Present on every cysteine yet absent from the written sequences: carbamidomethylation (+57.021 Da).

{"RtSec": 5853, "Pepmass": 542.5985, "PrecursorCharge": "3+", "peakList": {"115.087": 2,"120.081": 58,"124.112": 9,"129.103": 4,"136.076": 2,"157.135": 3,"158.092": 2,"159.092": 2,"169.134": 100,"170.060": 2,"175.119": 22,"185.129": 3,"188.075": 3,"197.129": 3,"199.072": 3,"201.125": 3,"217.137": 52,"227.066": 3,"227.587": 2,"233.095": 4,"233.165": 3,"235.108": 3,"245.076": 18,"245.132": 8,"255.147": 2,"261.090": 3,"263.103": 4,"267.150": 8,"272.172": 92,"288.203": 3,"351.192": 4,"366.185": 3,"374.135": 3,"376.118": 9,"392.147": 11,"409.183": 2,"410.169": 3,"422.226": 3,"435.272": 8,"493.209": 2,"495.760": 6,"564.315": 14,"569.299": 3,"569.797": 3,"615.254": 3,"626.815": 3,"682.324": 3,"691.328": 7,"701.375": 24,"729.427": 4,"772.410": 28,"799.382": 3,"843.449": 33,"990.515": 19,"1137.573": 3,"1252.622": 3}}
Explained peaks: 175.12 y1 +R; 288.20 y2 +L; 435.27 y3 +F; 564.32 y4 +E; 701.38 y5 +H; 351.19 y5++; 772.41 y6 +A; 843.45 y7 +A; 422.23 y7++; 990.52 y8 +F; 495.76 y8++; 1137.57 y9 +F; 569.30 y9++; 1252.62 y10 +D; 626.82 y10++; 691.33 y11++ +E; 245.13 b2 +LM; 158.09 y1-NH3; 682.32 y11-H2O++; 217.14 a2; 227.07 int ED-H2O; 233.10 int ME-CO; 235.11 int DF-CO; 245.08 int ED; 261.09 int ME; 263.10 int DF; 366.19 int FFA; 374.14 int EDF-H2O; 376.12 int MED; 392.15 int EDF; 409.18 int AAHE; 410.17 int DFF; 120.08 imm F; 569.80 y9++ M+1
Likeliest peptide: LMEDFFAAHEFLR [confident, 99%]
Modified residues: none
Chemical formula: C76H108N18O20S
Error: +1.8 ppm
Backbone bonds with an ion: 11 of 12
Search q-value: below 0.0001
Order taken from the database: L1-M2

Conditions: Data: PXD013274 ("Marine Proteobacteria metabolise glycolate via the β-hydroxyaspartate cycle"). The analysed material came from Paracoccus denitrificans PD1222. Enzyme used for proteolysis: trypsin. The instrument was Q Exactive.